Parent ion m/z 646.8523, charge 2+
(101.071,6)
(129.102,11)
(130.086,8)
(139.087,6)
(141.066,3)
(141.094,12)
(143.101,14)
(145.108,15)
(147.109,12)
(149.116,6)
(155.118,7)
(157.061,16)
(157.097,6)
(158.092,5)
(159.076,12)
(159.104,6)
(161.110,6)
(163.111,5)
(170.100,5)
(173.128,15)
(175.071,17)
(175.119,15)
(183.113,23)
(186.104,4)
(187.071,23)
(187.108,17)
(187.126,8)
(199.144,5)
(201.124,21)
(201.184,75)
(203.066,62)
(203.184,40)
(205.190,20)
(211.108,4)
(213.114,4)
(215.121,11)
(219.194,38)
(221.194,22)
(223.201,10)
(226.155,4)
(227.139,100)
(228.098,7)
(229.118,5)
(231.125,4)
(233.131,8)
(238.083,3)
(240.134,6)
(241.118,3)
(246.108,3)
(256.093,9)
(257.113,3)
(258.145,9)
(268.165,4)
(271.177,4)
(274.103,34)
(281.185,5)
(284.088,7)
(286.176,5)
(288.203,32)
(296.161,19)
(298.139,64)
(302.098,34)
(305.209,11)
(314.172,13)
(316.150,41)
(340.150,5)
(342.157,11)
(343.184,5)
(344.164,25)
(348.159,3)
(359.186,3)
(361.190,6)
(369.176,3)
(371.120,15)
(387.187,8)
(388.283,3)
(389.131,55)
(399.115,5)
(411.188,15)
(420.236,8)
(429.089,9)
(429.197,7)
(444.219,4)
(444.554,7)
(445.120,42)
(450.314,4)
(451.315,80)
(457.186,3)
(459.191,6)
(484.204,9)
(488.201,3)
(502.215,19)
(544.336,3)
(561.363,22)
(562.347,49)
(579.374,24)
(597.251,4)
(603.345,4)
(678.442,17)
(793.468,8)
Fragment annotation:
  451.315 y1
  579.374 y2
  678.442 y3
  793.468 y4
  227.139 b2
  314.172 b3
  429.197 b4
  561.363 y2-18
  562.347 y2-17
  296.161 b3-18
  411.188 b4-18
  597.251 b6-18
  199.144 a2
  286.176 a3
  256.093 internal-SDA-18
  274.103 internal-SDA
  298.139 internal-LSD-18
  302.098 internal-DAD
  316.150 internal-LSD
  387.187 internal-LSDA
  389.131 internal-SDAD
  101.071 Q immonium
  305.209 cleaved tag
Peptide: [Acetyl]-ALSDADVQK[iTRAQ8plex], 99%
Modifications: acetylation on the N-terminus and an iTRAQ 8-plex tag on K9; Molecular formula: C48[13C]7H93N14[15N]O20; Precursor mass error: -2.0 ppm; Cleavages seen: 7 of 8; Protein match: V-type proton ATPase subunit E 1 (Atp6v1e1, Q6PCU2); Position in protein: 2-10; Neutral mass: 1291.690 Da; Residues the ladder does not order: A1-L2

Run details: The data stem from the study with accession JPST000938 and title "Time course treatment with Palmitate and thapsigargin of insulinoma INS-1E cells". Material from Rattus rattus was analysed. Sample conditions: material: INS-1E insulinoma cells; strain: INS-1E. Digestion of the proteins employed trypsin. Run on LTQ Orbitrap Velos, fragmented with HCD.